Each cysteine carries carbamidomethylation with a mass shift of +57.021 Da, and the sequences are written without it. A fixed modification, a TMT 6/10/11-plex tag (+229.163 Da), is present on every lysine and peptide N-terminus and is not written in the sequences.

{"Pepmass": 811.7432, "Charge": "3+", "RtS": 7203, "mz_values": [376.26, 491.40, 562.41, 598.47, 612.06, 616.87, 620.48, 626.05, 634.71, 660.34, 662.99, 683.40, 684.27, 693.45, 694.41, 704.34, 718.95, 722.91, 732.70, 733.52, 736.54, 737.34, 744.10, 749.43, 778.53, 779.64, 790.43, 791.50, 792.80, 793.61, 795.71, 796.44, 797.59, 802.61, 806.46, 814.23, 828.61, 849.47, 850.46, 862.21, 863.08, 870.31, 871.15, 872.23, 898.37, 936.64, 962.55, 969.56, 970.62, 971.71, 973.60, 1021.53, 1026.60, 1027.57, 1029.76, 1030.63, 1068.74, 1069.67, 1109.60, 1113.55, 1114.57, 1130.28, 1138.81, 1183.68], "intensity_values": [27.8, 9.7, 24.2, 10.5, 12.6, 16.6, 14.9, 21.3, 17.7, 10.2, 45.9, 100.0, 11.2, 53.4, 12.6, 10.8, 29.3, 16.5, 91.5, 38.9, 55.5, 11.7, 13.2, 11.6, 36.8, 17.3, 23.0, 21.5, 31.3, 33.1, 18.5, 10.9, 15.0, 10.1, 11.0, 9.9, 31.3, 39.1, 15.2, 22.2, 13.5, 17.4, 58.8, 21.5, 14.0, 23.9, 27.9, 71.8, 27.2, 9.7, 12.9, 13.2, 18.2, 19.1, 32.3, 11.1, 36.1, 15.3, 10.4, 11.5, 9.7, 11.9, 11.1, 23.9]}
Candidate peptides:
1. DRFFQGSQEFLASASASAER | fairly high
Modifications: only the fixed ones; Molecular formula: C103[13C]4H162N29[15N]O35; Theoretical neutral mass: 2432.1923 Da; Precursor mass error: +6.3 ppm; Precursor neutral mass: 2432.208 Da; Stretches of unproven order: D1-Q8, S13-E19
Annotation: b8^2 598.47 | y6 or a3 620.48 | b9^2 662.99 | b10^2 736.54 | y8 778.53 | y8 M+1 779.64 | b11^2 792.80 | b12^2 828.61 | y9 849.47 | y9 M+1 850.46 | y10 or b6-H2O 962.55 | y11 1109.60 | b19^2 1130.28

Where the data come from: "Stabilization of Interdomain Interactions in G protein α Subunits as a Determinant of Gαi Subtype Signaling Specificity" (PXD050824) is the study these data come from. The origin of the sample is Homo sapiens. Proximity-labeling proteomics compared the interaction partners of the closely related G protein subunits Gαi1 and Gαi2 to explain why Gαi1 engages targets such as PDZ-RhoGEF more strongly. Labeled proteins were digested on bead, multiplexed with TMT 11-plex and fractionated, so each run mixes all conditions. For digestion, trypsin was used. Instrument = Orbitrap Fusion; fragmentation = CID. Fragment masses are of low resolution, good to about 0.5 m/z.